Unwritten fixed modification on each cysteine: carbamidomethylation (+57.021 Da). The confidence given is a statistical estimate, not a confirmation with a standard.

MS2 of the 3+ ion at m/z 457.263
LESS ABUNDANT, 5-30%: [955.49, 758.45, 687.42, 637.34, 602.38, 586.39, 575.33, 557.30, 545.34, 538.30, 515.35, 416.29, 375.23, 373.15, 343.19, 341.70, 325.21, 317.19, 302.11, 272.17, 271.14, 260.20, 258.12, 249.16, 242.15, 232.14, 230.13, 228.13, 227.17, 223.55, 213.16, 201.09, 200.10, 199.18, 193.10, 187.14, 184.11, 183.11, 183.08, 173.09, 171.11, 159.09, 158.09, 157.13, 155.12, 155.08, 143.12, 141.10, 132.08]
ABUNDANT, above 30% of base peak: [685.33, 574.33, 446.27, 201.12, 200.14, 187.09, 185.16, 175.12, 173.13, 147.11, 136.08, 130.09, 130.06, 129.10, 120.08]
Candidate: AQAEVLALQASLR [99%]
Formula: C59H104N18O19; Share of listed intensity explained: 18%; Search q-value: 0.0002; Taxon: Mus musculus; Order taken from the database: A1-Q2, E4-L6, S11-L12
Peak annotations: {"y1-NH3": 158.09, "y1": 175.12, "b2-NH3": 183.08, "b2": 200.10, "b3": 271.14, "y3": 375.23, "y4": 446.27, "y5-NH3": 557.30, "y5": 574.33, "y6": 687.42, "y7": 758.45}

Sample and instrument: organism=Mus musculus. Proteomic profiling of mouse male germ cells isolated at nine sub-stages of spermatogenesis, from spermatogonia through meiosis to round spermatids. Each sample's peptides were split into five high-pH fractions and each fraction was analysed three times. The digestion used trypsin. Recorded with HCD fragmentation (instrument: Q Exactive HF).